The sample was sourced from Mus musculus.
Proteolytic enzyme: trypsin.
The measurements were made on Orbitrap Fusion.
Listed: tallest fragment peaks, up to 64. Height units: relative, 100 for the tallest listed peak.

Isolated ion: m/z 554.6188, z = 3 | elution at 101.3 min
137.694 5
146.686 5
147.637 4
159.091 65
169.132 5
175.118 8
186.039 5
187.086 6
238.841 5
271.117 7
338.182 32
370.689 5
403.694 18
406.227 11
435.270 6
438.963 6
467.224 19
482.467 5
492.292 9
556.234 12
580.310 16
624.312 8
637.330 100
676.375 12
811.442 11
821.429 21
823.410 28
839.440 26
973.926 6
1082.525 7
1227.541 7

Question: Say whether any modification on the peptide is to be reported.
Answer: No, there is none to report.

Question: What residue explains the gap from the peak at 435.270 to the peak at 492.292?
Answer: A difference of 57.022 is observed; it matches glycine (G), residue mass 57.021.

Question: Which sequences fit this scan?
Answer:
1) LALHGPSYWGLEYR (confidence 0.99)

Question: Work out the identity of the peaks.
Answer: 175.118: y1; 338.182: y2; 467.224: y3; 580.310: y4; 637.330: y5; 823.410: y6; 435.270: b4; 492.292: b5; 676.375: b7; 839.440: b8; 403.694: y6-17^2; 821.429: b8-18; 811.442: a8; 159.091: immonium W

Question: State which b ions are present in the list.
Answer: b4, b5, b7 and b8.

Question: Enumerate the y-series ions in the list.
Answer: y1, y2, y3, y4, y5 and y6.

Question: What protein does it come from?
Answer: Envelope glycoprotein (env, Q60589), residues 79 to 92; number of other genes with the same peptide: 6.